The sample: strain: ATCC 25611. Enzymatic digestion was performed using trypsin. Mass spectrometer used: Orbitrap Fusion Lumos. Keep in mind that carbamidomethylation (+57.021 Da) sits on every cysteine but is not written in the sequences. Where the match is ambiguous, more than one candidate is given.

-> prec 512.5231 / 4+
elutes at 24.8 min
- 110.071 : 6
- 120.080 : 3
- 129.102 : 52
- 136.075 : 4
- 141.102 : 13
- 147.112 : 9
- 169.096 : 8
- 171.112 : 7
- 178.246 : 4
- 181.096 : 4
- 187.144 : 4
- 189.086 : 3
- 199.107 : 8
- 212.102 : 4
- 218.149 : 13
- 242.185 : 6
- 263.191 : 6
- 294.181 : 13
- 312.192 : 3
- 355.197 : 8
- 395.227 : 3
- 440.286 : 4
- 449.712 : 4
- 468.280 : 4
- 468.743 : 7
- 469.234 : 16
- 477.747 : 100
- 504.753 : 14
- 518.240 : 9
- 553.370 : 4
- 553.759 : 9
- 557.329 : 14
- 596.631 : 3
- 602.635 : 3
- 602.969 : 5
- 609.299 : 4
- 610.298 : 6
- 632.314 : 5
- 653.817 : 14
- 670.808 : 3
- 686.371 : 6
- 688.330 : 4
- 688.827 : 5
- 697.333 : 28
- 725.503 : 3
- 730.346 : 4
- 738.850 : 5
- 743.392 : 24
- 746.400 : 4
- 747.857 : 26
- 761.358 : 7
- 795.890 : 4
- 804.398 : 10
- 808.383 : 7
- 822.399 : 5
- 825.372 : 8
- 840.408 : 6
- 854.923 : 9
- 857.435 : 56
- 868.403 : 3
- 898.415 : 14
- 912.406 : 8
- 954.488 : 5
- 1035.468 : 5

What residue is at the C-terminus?
K = lysine.

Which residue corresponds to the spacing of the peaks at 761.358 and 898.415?
Difference 137.057, in line with histidine (H) (residue mass 137.059).

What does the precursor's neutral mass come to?
2046.063 Da, which is the difference m/z − 1.00728 multiplied by 4.

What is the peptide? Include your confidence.
IKPTITSSLAHHESNHFK
Confidence: 99%

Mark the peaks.
110.071 = imm(H); 120.080 = imm(F); 129.102 = y1-H2O; 147.112 = y1; 242.185 = b2; 294.181 = y2; 312.192 = internal PTI; 440.286 = b4; 449.712 = y7^2; 518.240 = y8^2; 553.370 = b5; 553.759 = y9^2; 602.635 = y16^3; 602.969 = y16^3 13C; 610.298 = y10^2; 632.314 = y5; 653.817 = y11^2; 688.330 = y12-H2O^2; 688.827 = y12-H2O^2 13C; 697.333 = y12^2; 738.850 = y13-H2O^2; 743.392 = b14-NH3^2; 747.857 = y13^2; 761.358 = y6; 795.890 = y14-NH3^2; 804.398 = y14^2; 854.923 = y15^2; 898.415 = y7; 1035.468 = y8

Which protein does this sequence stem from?
TonB-dependent receptor (CLI71_08010, A0A2A6EEY0), residues 513 to 530 (other genes whose proteins hold it: 13).

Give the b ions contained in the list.
b2, b4 and b5.

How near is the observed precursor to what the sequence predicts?
The error is -0.7 ppm, given a calculated m/z of 512.5234.

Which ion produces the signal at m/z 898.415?
The ion y7 gives the peak at m/z 898.415; it corresponds to the last 7 residues (HESNHFK), charge 1+.